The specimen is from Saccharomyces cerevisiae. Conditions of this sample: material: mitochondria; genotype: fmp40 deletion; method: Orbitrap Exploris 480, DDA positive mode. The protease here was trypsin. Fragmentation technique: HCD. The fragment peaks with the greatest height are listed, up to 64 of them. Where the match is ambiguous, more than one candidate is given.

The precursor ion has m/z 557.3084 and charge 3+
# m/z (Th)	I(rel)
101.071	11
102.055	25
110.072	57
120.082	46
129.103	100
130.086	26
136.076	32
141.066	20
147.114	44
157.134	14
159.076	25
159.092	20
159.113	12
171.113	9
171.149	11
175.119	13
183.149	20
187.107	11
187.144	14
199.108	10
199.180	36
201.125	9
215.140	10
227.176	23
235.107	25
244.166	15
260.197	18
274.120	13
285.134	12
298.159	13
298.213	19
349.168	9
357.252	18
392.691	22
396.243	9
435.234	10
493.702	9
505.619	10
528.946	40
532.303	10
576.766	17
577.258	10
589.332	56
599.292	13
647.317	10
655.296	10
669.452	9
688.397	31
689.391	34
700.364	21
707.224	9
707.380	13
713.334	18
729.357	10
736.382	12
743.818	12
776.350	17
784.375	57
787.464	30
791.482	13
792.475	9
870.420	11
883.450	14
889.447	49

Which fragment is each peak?
y1 at 147.114, y2 at 260.197, y5 at 532.303, y6 at 589.332, y7 at 688.397, y8 at 787.464, b2 at 285.134, b5 at 599.292, b6 at 713.334, b7 at 784.375, b7^2 at 392.691, b8 at 883.450, y1-18 at 129.103, y1-17 at 130.086, int. VVV at 298.213, imm H at 110.072, imm F at 120.082

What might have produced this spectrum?
HFLNSNAVVVGTGNIK (confident)

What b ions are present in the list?
b2, b5, b6, b7 and b8.